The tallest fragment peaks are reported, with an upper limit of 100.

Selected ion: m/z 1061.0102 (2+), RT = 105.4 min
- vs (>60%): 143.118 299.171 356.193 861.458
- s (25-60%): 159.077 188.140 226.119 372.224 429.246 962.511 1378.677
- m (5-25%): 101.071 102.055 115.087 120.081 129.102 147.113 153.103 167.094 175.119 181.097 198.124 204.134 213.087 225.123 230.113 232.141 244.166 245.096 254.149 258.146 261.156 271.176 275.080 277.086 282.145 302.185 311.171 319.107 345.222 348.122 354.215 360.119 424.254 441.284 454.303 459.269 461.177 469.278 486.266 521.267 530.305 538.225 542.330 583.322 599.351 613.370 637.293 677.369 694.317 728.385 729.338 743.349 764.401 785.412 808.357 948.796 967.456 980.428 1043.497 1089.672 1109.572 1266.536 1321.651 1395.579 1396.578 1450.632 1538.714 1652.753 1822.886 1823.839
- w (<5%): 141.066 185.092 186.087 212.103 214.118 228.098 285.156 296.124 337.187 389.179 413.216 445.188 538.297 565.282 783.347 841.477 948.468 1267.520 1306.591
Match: [Carbamidomethyl]-LQGINC[Carbamidomethyl]GPDFTPSFANLGR, medium
Precursor neutral mass: 2120.006 Da
Labelled peaks: Imm-Q at 101.071; Imm-F at 120.081; a1 at 143.118; y1 at 175.119; int. PS at 185.092; int. QG at 186.087; int. PD at 213.087; y2 at 232.141; a2 at 271.176; int. NC[Carbamidomethyl] at 275.080; b2-NH3 at 282.145; int. GIN at 285.156; b2 at 299.171; y3 at 345.222; b3 at 356.193; int. QGIN at 413.216; a4 at 441.284; int. GINC[Carbamidomethyl] at 445.188; y4 at 459.269; b4 at 469.278; y5 at 530.305; b5 at 583.322; y6 at 677.369; b6 at 743.349; y7 at 764.401; b7-NH3 at 783.347; y8 at 861.458; y9 at 962.511; y18-NH3++ at 967.456; y10 at 1109.572; y12 at 1321.651; y13 at 1378.677; y14 at 1538.714; y15 at 1652.753

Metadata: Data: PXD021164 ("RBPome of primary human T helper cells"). The sample is from Homo sapiens. Proteins were digested with trypsin. The measurements used Q Exactive HF as the mass spectrometer and HCD for fragmentation.